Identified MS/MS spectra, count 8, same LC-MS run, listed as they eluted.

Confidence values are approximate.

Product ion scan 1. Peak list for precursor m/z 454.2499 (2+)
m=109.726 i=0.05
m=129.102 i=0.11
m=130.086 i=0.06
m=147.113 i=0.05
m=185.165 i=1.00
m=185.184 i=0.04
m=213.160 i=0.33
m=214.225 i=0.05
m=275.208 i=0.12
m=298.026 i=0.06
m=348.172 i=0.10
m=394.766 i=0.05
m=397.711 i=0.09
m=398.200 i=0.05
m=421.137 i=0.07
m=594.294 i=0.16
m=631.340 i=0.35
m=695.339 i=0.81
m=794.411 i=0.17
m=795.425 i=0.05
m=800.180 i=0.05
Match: LVTGM(ox)DKK
Posterior probability: 99%
Precursor mass error: +0.9 ppm
Protein: Vitellogenin (RvY_01073-1, A0A1D1UL42)
Annotated peaks: 129.102 -> y1-H2O | 130.086 -> y1-NH3 | 147.113 -> y1 | 185.165 -> a2 | 213.160 -> b2 | 275.208 -> y2 | 348.172 -> y6(2+) | 397.711 -> y7(2+) | 421.137 -> int TGM(ox)D | 594.294 -> y5 | 631.340 -> y6-CH4SO | 695.339 -> y6 | 794.411 -> y7

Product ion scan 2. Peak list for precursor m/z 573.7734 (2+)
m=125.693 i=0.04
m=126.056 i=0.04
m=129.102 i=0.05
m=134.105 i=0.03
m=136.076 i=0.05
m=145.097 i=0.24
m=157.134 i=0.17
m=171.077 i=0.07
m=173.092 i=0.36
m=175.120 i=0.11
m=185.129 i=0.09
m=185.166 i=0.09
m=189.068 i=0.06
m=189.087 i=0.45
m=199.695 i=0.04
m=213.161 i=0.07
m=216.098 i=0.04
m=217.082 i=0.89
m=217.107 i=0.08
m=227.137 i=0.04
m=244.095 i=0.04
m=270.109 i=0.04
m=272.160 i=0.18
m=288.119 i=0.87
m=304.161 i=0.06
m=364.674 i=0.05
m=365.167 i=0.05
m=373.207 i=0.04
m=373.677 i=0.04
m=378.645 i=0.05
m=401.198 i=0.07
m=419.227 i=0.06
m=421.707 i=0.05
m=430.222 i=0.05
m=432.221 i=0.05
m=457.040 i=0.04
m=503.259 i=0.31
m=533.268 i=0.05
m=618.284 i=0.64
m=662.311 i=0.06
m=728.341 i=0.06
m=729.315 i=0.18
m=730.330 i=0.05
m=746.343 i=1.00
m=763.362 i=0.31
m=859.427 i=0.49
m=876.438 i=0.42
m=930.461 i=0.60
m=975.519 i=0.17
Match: SEALQDAQER
Posterior probability: 99%
Precursor mass error: +0.8 ppm
Protein: Ribosome receptor lysine/proline rich domain-containing protein (RvY_08718, A0A1D1VEU2)
Annotated peaks: 157.134 -> int AL-CO | 175.120 -> y1 | 185.129 -> int AL | 189.087 -> a2 | 216.098 -> int QD-CO | 217.082 -> b2 | 244.095 -> int QD | 270.109 -> b3-H2O | 288.119 -> b3 | 304.161 -> y2 | 364.674 -> y6-H2O(2+) | 373.207 -> a4 | 373.677 -> y6(2+) | 401.198 -> b4 | 421.707 -> y7-NH3(2+) | 430.222 -> y7(2+) | 432.221 -> y3 | 503.259 -> y4 | 618.284 -> y5 | 728.341 -> y6-H2O | 729.315 -> y6-NH3 | 746.343 -> y6 | 859.427 -> y7 | 930.461 -> y8

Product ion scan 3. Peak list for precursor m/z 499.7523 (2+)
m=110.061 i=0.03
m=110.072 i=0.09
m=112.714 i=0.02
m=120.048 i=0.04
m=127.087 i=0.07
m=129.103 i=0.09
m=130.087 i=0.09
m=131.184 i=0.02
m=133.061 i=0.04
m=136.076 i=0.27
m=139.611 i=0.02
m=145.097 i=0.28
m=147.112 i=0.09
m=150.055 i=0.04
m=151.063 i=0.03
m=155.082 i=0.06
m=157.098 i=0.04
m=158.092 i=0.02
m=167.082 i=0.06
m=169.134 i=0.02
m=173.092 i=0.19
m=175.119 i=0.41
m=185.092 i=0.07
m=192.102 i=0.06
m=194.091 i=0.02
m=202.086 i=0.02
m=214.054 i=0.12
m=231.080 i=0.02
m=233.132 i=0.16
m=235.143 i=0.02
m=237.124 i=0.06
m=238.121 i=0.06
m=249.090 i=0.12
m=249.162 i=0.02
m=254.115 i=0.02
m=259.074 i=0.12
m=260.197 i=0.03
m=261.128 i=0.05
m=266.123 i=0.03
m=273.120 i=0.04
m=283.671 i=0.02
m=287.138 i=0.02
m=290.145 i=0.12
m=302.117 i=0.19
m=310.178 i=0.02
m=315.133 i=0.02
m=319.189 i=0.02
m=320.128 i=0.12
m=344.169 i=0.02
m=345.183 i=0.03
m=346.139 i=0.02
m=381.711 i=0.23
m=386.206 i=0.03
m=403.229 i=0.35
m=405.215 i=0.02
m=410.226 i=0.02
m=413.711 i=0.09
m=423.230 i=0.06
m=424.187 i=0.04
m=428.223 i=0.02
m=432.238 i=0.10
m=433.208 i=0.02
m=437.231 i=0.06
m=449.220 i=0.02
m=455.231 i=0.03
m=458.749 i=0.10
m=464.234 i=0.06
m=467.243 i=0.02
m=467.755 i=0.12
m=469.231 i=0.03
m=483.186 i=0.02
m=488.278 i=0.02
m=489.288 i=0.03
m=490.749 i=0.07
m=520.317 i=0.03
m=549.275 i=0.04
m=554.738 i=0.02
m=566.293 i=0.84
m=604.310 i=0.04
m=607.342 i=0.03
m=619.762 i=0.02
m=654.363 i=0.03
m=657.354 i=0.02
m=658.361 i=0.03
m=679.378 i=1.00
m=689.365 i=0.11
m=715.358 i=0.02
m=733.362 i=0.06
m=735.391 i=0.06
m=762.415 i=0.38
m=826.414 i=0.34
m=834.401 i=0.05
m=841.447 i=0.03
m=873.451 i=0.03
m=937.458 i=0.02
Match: ATM(ox)LYLDR
Posterior probability: 99%
Precursor mass error: -0.2 ppm
Protein: Serpin domain-containing protein (RvY_14812-1, A0A1D1VZT2)
Annotated peaks: 136.076 -> immonium Y | 145.097 -> a2 | 155.082 -> b2-H2O | 158.092 -> y1-NH3 | 173.092 -> b2 | 175.119 -> y1 | 231.080 -> int TM(ox)-H2O | 233.132 -> int M(ox)L-CO | 249.090 -> int TM(ox) | 261.128 -> int M(ox)L | 273.120 -> y2-NH3 | 290.145 -> y2 | 302.117 -> b3-H2O | 320.128 -> b3 | 381.711 -> y6-CH4SO(2+) | 386.206 -> y3-NH3 | 403.229 -> y3 | 405.215 -> a4 | 413.711 -> y6(2+) | 424.187 -> int M(ox)LY | 432.238 -> y7-CH4SO(2+) | 433.208 -> b4 | 455.231 -> y7-H2O(2+) | 464.234 -> y7(2+) | 467.755 -> prec-CH4SO(2+) | 490.749 -> prec-H2O(2+) | 566.293 -> y4 | 679.378 -> y5 | 762.415 -> y6-CH4SO | 826.414 -> y6

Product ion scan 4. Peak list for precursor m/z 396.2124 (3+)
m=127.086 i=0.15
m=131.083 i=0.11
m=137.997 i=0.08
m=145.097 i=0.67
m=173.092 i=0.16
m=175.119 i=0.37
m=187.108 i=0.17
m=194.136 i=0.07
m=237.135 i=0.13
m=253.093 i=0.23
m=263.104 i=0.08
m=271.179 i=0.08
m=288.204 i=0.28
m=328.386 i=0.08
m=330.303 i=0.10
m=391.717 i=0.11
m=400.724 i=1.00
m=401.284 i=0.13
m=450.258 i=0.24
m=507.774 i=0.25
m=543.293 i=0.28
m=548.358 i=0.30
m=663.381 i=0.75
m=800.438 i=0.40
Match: TADVHDFLLR
Posterior probability: 99%
Precursor mass error: +1.0 ppm
Protein: Ferrochelatase (RvY_08664-1, A0A1D1VC79)
Annotated peaks: 145.097 -> a2 | 173.092 -> b2 | 175.119 -> y1 | 237.135 -> int VH | 253.093 -> int HD | 263.104 -> int DF | 271.179 -> y2-NH3 | 288.204 -> y2 | 391.717 -> y6-H2O(2+) | 400.724 -> y6(2+) | 401.284 -> y3 | 450.258 -> y7(2+) | 507.774 -> y8(2+) | 543.293 -> y9(2+) | 548.358 -> y4 | 663.381 -> y5 | 800.438 -> y6

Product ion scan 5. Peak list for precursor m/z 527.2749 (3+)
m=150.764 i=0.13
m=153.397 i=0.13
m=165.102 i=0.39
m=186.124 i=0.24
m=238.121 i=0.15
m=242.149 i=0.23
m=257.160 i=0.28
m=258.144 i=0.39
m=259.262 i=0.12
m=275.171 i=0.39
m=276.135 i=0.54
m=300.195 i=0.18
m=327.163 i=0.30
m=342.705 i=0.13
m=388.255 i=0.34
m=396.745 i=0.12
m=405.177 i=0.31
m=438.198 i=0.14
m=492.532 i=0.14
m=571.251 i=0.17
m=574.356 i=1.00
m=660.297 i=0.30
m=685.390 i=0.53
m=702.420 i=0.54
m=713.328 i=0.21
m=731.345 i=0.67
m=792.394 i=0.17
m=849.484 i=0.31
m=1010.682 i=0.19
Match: FQEPSAAFQSVIQK
Posterior probability: 99%
Precursor mass error: -0.8 ppm
Protein: Cytochrome c oxidase subunit 4 (RvY_01363-1, A0A1D1UQS3)
Annotated peaks: 242.149 -> int IQ | 257.160 -> y2-H2O | 258.144 -> y2-NH3 | 275.171 -> y2 | 276.135 -> b2 | 342.705 -> y6-H2O(2+) | 388.255 -> y3 | 405.177 -> b3 | 571.251 -> b5-H2O | 574.356 -> y5 | 660.297 -> b6 | 685.390 -> y6-NH3 | 702.420 -> y6 | 713.328 -> b7-H2O | 849.484 -> y7

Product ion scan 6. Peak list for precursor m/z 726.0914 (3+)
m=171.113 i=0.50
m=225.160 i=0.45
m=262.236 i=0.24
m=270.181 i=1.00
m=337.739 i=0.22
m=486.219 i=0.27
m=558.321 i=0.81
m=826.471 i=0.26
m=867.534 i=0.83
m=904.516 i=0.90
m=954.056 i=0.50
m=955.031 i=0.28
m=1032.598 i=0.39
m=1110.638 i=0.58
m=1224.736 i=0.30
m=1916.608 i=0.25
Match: IGVVGVEEAVIDKPVLPSQVK
Posterior probability: 90%
Precursor mass error: +0.4 ppm
Protein: Phosphorylase b kinase regulatory subunit (RvY_09582-1, A0A1D1VHQ5)
Annotated peaks: 171.113 -> b2 | 270.181 -> b3 | 558.321 -> y5 | 826.471 -> y15(2+) | 867.534 -> y8 | 904.516 -> y17(2+) | 954.056 -> y18(2+)

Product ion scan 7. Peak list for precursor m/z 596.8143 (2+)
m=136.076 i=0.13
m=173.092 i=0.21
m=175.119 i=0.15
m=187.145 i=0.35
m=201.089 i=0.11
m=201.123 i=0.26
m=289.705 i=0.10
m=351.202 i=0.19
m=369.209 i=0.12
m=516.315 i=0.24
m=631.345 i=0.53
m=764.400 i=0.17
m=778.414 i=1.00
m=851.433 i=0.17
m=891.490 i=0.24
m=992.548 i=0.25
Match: EATLFDIVER
Posterior probability: 99%
Precursor mass error: +0.4 ppm
Protein: Interferon-related developmental regulator N-terminal domain-containing protein (RvY_17687-1, A0A1D1W315)
Annotated peaks: 173.092 -> a2 | 175.119 -> y1 | 201.089 -> b2 | 516.315 -> y4 | 631.345 -> y5 | 778.414 -> y6 | 891.490 -> y7 | 992.548 -> y8

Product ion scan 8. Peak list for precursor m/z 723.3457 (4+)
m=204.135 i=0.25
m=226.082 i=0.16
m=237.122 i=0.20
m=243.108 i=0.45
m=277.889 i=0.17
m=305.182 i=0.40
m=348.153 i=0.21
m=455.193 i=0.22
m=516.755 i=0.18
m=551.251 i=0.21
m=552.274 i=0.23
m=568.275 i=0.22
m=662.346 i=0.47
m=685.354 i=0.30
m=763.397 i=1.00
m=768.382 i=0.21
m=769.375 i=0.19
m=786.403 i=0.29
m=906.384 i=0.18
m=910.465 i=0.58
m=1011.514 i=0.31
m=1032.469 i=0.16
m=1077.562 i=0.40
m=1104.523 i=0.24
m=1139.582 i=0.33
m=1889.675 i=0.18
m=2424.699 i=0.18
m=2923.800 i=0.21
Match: NQETIVTYTATGDDLEQTFTSNGVTGK
Posterior probability: 90%
Precursor mass error: +0.7 ppm
Protein: SAHS4 (RvY_02365-1, A0A1D1UN89)
Annotated peaks: 204.135 -> y2 | 226.082 -> b2-NH3 | 243.108 -> b2 | 305.182 -> y3 | 455.193 -> b4-H2O | 568.275 -> b5-H2O | 662.346 -> y7 | 685.354 -> b6 | 763.397 -> y8 | 769.375 -> b7-NH3 | 786.403 -> b7 | 910.465 -> y9 | 1011.514 -> y10 | 1104.523 -> b10-NH3 | 1139.582 -> y11

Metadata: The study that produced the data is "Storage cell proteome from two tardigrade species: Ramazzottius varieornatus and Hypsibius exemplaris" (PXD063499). Species listed for the study: Ramazzottius varieornatus and Hypsibius exemplaris. The sample: material: storage cells; treatment: starved 48 h. Cleaved with trypsin. Mass spectrometer: Orbitrap Exploris 480. Fragmentation method: HCD.